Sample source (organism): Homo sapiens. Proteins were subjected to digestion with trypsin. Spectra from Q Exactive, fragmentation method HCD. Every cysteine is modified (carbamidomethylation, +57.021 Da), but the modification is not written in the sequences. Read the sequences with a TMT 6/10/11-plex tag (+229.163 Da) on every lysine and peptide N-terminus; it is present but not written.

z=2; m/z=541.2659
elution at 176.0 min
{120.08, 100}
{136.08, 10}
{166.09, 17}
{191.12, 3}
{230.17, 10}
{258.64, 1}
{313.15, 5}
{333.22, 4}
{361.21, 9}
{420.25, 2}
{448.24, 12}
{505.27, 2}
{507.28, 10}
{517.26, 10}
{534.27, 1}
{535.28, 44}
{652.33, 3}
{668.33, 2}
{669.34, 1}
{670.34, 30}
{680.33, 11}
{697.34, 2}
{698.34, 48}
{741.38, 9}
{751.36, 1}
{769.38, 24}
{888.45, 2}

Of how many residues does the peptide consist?
7 residues in total.

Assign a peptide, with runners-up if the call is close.
MSSYAFF [0.99]

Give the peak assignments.
120.08 -> immonium F | 136.08 -> immonium Y | 166.09 -> y1 | 230.17 -> whole tag | 313.15 -> y2 | 333.22 -> a1 | 361.21 -> b1 | 420.25 -> a2 | 448.24 -> b2 | 507.28 -> a3 | 517.26 -> b3-H2O | 535.28 -> b3 | 670.34 -> a4 | 680.33 -> b4-H2O | 698.34 -> b4 | 741.38 -> a5 | 751.36 -> b5-H2O | 769.38 -> b5

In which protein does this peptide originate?
High mobility group protein B1 (HMGB1, P09429), residues 13 to 19 (other genes whose proteins hold it: 2).

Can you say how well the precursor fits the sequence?
Using the theoretical m/z of 541.2649, one obtains an error of +1.8 ppm.